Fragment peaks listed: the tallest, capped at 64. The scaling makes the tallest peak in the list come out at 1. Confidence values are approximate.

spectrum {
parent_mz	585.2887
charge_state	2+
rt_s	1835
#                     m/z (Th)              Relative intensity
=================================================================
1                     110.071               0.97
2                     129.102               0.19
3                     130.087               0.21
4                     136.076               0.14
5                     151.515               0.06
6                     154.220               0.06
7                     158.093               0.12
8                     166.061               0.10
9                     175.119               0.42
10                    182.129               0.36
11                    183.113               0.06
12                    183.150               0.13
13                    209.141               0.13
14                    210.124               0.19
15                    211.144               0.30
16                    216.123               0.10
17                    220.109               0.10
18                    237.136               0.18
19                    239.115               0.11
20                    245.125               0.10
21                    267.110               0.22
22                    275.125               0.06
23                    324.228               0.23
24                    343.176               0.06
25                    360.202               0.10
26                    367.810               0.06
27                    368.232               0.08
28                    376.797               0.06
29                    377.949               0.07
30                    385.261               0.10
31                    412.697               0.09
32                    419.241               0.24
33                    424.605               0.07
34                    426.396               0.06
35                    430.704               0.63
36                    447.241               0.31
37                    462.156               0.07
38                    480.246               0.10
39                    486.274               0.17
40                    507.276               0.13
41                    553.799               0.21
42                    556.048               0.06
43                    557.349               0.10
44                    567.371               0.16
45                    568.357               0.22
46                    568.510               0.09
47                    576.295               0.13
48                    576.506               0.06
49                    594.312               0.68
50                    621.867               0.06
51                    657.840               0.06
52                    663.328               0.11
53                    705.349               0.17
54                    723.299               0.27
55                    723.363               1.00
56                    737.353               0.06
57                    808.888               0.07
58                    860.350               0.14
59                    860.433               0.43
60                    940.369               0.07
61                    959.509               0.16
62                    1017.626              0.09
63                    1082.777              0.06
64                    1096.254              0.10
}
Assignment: (pyro)-QVVHESFQGR
Estimated confidence: confident
Modifications: cyclisation to pyroglutamate on the N-terminus
Formula: C51H76N16O16
Organism: Homo sapiens
Explained peaks: imm(H) 110.07, y1-NH3 158.09, y1 175.12, a2 183.11, y3-NH3 343.18, y3 360.20, y7^2 430.70, b4 447.24, y8^2 480.25, y4 507.28, y5-H2O 576.30, y5 594.31, b6 663.33, y6-H2O 705.35, y6 723.36

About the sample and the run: The origin of the sample is Homo sapiens. Sample conditions: clinical group: histologically normal; time: adult; material: frontal cortex; extract: basic reversed-phase peptide fractionation; method: basic reversed-phase fractionation, LTQ Orbitrap Elite; fraction: 24. Fragmentation was done with HCD.